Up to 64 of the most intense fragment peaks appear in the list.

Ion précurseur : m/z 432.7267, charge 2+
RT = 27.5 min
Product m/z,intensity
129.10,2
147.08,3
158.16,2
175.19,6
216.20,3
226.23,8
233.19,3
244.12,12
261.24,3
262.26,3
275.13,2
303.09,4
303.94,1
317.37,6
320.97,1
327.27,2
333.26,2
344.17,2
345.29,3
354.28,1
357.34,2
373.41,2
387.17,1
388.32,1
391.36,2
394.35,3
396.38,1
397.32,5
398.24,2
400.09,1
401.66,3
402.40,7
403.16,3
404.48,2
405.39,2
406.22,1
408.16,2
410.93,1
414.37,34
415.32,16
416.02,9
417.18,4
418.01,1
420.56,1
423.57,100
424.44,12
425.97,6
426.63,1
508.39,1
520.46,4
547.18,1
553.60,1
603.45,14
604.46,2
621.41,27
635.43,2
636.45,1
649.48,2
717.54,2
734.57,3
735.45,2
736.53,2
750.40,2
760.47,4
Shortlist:
* NETYLPK (confidence 98%)
Modified residues: none | Theoretical neutral mass: 863.4389 Da | Mass error: -0.0 ppm | Intensity explained: 48% | Backbone bonds with an ion: 3 of 6
Assigned peaks: 129.10 = y1-H2O, 147.08 = y1, 216.20 = a2, 226.23 = y2-H2O or b2-H2O, 244.12 = b2 or y2, 345.29 = b3, 357.34 = y3, 423.57 = precursor-H2O(2+), 520.46 = y4, 603.45 = b5-H2O or y5-H2O, 621.41 = y5 or b5

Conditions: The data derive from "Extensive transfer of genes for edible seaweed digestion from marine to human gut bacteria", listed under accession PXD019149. The specimen is from Bacteroides thetaiotaomicron. Bacteroides thetaiotaomicron strain 3731 was grown on seaweed-derived carrageenan or galactose as the sole carbon source, in triplicate. Soluble, secreted and membrane proteomes were enriched and analysed by LC-MS/MS to find proteins used in seaweed polysaccharide degradation. Conditions of this sample: strain: 3731. The digestion used trypsin. Fragment spectra were generated by CID and measured on LTQ Orbitrap Classic. Fragment tolerance: 0.5 m/z.